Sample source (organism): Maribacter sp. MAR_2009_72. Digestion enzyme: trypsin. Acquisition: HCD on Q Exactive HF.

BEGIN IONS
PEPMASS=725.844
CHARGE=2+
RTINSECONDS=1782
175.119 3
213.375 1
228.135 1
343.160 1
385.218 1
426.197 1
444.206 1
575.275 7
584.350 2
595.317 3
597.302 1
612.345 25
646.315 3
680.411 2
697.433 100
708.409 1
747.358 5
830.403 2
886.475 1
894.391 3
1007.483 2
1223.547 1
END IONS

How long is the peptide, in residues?
It has 13 residues.

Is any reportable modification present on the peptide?
Yes, report oxidation on M6.

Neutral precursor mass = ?
1449.673 Da. Working: subtract the proton mass 1.00728 from the m/z, then multiply by 2.

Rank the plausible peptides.
#1 INDTLM[Oxidation]TAPTSDR [0.99]

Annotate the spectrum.
175.119 = y1 | 228.135 = b2 | 343.160 = b3 | 426.197 = b4-H2O | 444.206 = b4 | 575.275 = y5 | 646.315 = y6 | 747.358 = y7 | 830.403 = y8-CH4SO | 894.391 = y8 | 1007.483 = y9 | 1223.547 = y11

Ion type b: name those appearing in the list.
b2, b3 and b4.

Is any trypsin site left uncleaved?
Missed cleavages: none.

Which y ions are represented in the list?
y1, y5, y6, y7, y8, y9 and y11.